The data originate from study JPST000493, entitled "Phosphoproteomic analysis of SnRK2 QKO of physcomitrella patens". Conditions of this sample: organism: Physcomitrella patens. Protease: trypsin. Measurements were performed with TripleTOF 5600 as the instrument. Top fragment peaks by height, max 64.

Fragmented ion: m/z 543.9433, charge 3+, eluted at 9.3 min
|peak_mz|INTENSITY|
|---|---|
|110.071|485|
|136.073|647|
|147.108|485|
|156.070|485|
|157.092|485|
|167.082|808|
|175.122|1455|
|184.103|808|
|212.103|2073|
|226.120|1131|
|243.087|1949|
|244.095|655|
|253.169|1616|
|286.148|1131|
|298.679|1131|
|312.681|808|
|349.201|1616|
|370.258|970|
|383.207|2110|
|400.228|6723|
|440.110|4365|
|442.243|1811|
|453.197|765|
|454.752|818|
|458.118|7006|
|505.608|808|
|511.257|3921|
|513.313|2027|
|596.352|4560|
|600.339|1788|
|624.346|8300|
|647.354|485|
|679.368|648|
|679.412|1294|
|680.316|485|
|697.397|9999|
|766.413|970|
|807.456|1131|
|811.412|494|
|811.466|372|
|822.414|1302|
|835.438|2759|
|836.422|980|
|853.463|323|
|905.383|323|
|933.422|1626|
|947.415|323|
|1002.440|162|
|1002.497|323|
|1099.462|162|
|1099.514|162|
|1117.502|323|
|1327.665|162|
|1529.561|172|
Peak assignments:
m/z 175.122: y1
m/z 400.228: y3
m/z 513.313: y4
m/z 600.339: y5
m/z 697.397: y6
m/z 349.201: y6++
m/z 454.752: y8++
m/z 442.243: b4
m/z 933.422: b8
m/z 1117.502: b10
m/z 1327.665: b12
m/z 286.148: y2-NH3
m/z 383.207: y3-NH3
m/z 253.169: b2-NH3
m/z 511.257: b5-H3PO4
m/z 624.346: b6-H3PO4
m/z 312.681: b6-H3PO4++
m/z 835.438: b8-H3PO4
m/z 1099.514: b10-H2O
m/z 679.368: b13-H3PO4++
m/z 212.103: internal PN
m/z 226.120: internal PQ
Ranked matches:
- LRGDS[Phospho]LPNPSIPQR [99%]
Calculated monoisotopic mass: 1628.8036 Da | Intensity explained: 60% | Bonds covered: 8 of 13 | Order not fixed by the main ion series: L1-D4, S5-L6, P7-N8